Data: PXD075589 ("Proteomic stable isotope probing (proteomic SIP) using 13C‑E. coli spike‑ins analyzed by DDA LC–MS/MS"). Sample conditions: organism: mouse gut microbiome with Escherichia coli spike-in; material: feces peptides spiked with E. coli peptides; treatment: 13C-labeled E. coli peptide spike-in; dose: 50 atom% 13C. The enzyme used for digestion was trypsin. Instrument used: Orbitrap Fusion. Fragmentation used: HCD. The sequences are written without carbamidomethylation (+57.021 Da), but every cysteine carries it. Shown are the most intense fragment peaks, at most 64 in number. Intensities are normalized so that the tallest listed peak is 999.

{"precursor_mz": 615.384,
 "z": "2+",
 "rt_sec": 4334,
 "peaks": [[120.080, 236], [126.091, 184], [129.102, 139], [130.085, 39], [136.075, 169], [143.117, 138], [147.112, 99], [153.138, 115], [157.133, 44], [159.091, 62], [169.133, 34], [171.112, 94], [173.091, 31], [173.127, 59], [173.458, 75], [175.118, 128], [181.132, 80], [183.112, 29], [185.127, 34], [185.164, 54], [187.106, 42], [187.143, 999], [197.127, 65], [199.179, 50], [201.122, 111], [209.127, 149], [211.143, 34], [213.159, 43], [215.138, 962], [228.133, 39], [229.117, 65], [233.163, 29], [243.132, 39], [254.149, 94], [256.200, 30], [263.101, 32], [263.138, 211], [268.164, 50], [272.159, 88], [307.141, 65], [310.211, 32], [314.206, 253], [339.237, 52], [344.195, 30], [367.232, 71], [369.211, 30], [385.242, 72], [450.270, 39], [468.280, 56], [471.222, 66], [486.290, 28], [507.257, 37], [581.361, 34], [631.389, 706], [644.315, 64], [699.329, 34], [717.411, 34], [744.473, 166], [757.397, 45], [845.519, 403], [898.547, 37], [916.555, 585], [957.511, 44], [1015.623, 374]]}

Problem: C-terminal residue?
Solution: That is arginine (R).

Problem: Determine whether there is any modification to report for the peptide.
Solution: No, none.

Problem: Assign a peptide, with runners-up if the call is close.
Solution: TLVATLPVFLR
Probability: 0.99

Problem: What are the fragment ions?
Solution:
a2+: 187.143
b2+: 215.138
y5+: 631.389
y8+: 916.555
y7+: 845.519
y9+: 1015.623
b3+: 314.206
imm. F: 120.080
y6+: 744.473
int. VA-CO: 143.117
y1+: 175.118
int. VA: 171.112
int. VAT-H2O: 254.149
int. VAT: 272.159
b4+: 385.242
b4-H2O+: 367.232
b2-H2O+: 197.127
b5-H2O+: 468.280
int. LV-CO: 185.164
int. LV: 213.159
y8-NH3++: 450.270
y8-H2O+: 898.547
b6-H2O+: 581.361
int. LP: 211.143
int. LPV: 310.211
int. AT: 173.091
int. PVF: 344.195
b5+: 486.290

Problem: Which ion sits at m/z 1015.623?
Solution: The ion y9+ accounts for m/z 1015.623: the last 9 residues (VATLPVFLR), charge 1+.